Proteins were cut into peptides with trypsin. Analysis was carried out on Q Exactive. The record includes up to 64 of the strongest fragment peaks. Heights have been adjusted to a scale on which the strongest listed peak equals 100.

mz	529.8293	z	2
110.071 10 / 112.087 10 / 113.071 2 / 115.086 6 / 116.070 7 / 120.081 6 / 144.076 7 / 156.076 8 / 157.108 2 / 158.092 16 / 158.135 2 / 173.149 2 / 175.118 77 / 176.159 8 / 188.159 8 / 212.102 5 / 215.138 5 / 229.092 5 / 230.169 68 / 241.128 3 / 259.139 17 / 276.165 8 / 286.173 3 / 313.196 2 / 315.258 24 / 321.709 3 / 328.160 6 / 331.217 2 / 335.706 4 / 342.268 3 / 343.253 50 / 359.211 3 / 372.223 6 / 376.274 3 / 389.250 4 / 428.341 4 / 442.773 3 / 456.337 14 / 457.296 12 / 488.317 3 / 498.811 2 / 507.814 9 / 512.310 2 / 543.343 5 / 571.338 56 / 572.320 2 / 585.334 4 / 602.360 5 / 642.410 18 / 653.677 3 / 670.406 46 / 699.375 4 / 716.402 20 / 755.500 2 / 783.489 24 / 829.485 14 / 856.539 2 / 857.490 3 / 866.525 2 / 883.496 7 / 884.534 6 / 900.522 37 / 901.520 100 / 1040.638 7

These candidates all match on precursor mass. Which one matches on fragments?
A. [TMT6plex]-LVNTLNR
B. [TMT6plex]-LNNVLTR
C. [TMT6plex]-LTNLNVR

Answer: B
The number of matched b and y ions is 4 for A, 12 for B and 4 for C.

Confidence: 99%
Assignments:
ion	m/z
immonium R-NH3	112.087
y1-H2O	157.108
y1-NH3	158.092
y1	175.118
int. LT	215.138
int. NN	229.092
intact tag	230.169
y2-NH3	259.139
y2	276.165
a1	315.258
int. NNV	328.160
b1	343.253
y3-NH3	372.223
y3	389.250
b2	457.296
y4	488.317
a3	543.343
b3	571.338
y5-NH3	585.334
y5	602.360
a4	642.410
b4	670.406
y6-NH3	699.375
y6	716.402
a5	755.500
b5	783.489
a6	856.539
b6-H2O	866.525
b6	884.534